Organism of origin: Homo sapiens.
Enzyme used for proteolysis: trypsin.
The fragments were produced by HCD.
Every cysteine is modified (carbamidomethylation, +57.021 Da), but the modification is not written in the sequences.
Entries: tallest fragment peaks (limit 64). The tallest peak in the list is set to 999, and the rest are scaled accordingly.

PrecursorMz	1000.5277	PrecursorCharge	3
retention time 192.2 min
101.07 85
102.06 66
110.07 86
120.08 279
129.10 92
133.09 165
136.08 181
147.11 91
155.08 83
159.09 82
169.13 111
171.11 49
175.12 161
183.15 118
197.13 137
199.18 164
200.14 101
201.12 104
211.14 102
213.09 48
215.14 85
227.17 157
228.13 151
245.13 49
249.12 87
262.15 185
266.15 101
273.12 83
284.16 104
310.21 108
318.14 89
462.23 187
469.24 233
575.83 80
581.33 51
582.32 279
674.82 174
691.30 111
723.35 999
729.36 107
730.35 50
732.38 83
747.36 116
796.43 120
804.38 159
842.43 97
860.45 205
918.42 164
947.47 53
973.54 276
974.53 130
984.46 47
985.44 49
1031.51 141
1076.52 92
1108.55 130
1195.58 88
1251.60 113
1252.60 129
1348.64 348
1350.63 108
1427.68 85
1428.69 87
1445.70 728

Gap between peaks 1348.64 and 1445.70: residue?
The spacing of 97.06 matches proline (P), whose residue mass is 97.05.

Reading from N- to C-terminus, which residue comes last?
The residue is arginine (R).

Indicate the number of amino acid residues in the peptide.
It has 27 residues.

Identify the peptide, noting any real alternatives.
IITFEQQLPVSANLPPGYLNLNDAESR [very high, 99%]

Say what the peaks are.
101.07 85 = Q immonium
102.06 66 = E immonium
110.07 86 = ?
120.08 279 = F immonium
129.10 92 = ?
133.09 165 = ?
136.08 181 = Y immonium
147.11 91 = ?
155.08 83 = internal PG
159.09 82 = ?
169.13 111 = internal PV-CO
171.11 49 = ?
175.12 161 = y1+
183.15 118 = internal LP-CO
197.13 137 = internal PV
199.18 164 = a2+
200.14 101 = internal NL-CO
201.12 104 = ?
211.14 102 = internal LP
213.09 48 = ?
215.14 85 = internal IT
227.17 157 = b2+
228.13 151 = internal NL
245.13 49 = y2-NH3+
249.12 87 = internal TF
262.15 185 = y2+
266.15 101 = internal PVS-H2O
273.12 83 = internal SAN
284.16 104 = internal PVS
310.21 108 = b3-H2O+
318.14 89 = internal PGY
462.23 187 = y4+
469.24 233 = internal PVSAN
575.83 80 = ?
581.33 51 = ?
582.32 279 = internal PVSANL
674.82 174 = y12++
691.30 111 = y6+
723.35 999 = y13++
729.36 107 = ?
730.35 50 = ?
732.38 83 = b6+
747.36 116 = ?
796.43 120 = ?
804.38 159 = y7+
842.43 97 = b7-H2O+
860.45 205 = b7+
918.42 164 = y8+
947.47 53 = ?
973.54 276 = b8+
974.53 130 = ?
984.46 47 = ?
985.44 49 = ?
1031.51 141 = y9+
1076.52 92 = ?
1108.55 130 = ?
1195.58 88 = ?
1251.60 113 = y11+
1252.60 129 = y11+ M+1
1348.64 348 = y12+
1350.63 108 = ?
1427.68 85 = y13-H2O+
1428.69 87 = y13-NH3+
1445.70 728 = y13+

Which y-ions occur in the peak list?
y1, y2, y4, y6, y7, y8, y9, y11, y12 and y13.

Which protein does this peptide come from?
Dedicator of cytokinesis protein 11 (DOCK11, Q5JSL3), residues 768 to 794.